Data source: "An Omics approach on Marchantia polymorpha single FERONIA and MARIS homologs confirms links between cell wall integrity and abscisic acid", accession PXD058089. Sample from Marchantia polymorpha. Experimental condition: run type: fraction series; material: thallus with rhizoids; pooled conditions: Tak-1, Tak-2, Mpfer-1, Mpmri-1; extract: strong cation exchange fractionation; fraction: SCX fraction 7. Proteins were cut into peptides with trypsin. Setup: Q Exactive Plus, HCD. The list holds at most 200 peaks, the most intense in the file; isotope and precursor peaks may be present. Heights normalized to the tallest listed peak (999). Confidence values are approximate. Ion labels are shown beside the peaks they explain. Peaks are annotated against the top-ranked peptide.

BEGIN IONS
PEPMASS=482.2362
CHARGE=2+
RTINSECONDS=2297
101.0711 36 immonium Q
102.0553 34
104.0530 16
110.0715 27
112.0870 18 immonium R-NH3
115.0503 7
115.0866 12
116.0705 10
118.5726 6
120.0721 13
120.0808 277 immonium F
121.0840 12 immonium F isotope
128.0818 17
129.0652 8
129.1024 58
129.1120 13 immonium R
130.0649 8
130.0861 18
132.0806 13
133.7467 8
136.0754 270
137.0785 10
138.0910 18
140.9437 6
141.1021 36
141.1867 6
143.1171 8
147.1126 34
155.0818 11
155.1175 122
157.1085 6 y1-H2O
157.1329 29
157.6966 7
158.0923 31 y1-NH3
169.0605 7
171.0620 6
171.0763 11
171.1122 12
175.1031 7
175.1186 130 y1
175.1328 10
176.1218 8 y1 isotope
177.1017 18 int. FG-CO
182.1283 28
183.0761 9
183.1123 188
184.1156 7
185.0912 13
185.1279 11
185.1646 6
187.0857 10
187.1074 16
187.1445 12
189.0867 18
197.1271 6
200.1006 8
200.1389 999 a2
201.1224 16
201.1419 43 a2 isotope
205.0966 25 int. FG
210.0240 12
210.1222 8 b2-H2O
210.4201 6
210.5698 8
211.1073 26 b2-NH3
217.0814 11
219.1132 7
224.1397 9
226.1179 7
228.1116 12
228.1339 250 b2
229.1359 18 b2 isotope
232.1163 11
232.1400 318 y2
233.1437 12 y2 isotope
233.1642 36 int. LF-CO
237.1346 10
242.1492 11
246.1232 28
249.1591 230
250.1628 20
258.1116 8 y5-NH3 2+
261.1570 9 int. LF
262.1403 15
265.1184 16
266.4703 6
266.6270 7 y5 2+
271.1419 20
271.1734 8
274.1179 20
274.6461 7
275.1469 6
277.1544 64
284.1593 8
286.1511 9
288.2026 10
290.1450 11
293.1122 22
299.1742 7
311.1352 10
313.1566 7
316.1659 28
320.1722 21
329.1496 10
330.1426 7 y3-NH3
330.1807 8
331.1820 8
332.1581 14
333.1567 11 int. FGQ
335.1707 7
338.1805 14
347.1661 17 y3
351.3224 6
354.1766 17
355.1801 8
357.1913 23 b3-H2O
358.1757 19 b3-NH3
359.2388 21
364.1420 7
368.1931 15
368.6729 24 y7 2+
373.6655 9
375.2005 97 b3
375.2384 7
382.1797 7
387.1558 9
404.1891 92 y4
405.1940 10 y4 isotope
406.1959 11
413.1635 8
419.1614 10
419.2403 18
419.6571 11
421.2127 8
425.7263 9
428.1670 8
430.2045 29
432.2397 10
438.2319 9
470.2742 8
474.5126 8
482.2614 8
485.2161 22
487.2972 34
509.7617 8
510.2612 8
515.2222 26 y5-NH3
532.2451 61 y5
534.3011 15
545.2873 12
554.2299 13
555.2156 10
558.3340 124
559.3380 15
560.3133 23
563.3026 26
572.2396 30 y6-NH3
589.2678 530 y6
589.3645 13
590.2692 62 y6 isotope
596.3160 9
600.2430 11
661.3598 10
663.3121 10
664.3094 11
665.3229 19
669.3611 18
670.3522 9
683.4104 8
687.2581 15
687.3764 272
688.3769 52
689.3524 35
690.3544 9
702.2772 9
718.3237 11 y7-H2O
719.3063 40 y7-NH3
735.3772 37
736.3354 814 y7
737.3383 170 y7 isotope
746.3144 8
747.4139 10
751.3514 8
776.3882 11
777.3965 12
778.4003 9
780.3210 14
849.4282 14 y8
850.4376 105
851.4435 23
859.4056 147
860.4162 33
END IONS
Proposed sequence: NLFGQGDGR (prob. 99%)
Monoisotopic mass: 962.4570 Da; Order taken from the database: none
Likely also present: LYEAQAIR [z=2] - 277.1544: b2, 288.2026: y2, 359.2388: y3, 406.1959: b3, 487.2972: y4, 558.3340: y5, 687.3764: y6, 850.4376: y7